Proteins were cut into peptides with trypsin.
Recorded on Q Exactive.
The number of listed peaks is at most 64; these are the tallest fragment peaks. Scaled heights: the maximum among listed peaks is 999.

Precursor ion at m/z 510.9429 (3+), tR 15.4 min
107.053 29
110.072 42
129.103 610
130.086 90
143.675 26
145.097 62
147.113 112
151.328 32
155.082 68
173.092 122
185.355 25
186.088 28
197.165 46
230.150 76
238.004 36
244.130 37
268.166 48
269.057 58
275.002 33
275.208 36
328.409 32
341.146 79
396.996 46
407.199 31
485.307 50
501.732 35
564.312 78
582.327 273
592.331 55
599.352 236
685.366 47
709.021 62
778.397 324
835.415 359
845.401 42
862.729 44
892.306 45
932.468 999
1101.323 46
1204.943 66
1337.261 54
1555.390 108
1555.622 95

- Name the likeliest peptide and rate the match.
  KLTAANPGGESETKK
Probability correct: 99%
Other contenders: none

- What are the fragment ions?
  932.47,y9
129.10,y1-H2O
835.42,y8
778.40,y7
582.33,b6-NH3
599.35,b6
173.09,internal-TA
147.11,y1
130.09,y1-NH3
341.15,internal-PGGE
230.15,internal-TK
155.08,internal-PG
145.10,internal-TA-CO
592.33,y5
485.31,b5
244.13,internal-TAA
275.21,y2
186.09,internal-AN

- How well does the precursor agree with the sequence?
  We calculate m/z 510.9423, so the error is +1.3 ppm.

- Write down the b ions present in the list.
  b5 and b6.